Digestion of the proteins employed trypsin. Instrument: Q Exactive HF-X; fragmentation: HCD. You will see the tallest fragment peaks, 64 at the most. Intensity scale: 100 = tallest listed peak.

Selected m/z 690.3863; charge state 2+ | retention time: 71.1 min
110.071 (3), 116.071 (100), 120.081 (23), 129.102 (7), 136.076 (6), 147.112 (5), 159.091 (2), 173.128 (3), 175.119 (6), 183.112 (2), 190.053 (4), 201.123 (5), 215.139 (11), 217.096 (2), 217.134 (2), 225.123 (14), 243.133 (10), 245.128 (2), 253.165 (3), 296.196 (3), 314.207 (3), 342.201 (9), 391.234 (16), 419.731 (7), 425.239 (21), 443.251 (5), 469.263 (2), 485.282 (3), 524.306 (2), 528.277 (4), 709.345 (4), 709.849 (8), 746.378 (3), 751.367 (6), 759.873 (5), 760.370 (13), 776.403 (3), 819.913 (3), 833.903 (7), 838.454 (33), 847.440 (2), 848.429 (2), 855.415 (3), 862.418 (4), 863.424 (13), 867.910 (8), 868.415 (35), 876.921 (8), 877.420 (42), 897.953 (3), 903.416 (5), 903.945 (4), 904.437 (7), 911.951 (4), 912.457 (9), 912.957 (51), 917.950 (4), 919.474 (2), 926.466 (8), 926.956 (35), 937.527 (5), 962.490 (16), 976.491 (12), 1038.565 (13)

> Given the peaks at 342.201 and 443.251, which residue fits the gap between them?
The distance between the peaks is 101.050, which fits the residue mass of threonine (T), 101.048.

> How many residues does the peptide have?
11 residues in total.

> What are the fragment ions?
175.119	y1
838.454	y6
419.731	y6++
937.527	y7
469.263	y7++
1038.565	y8
243.133	b2
342.201	b3
443.251	b4
225.123	b2-H2O
425.239	b4-H2O
524.306	b5-H2O
215.139	a2
314.207	a3
120.081	F immonium
136.076	Y immonium

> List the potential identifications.
(ac)-SLVTVPFYQKR (0.99)

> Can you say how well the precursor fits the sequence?
Theoretical m/z 690.3877; mass error -2.1 ppm.

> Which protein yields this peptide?
Myomesin-2 (MYOM2, P54296), residues 2 to 12.

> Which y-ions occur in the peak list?
y1, y6, y7 and y8.

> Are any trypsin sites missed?
Yes: after K10 (1 in all).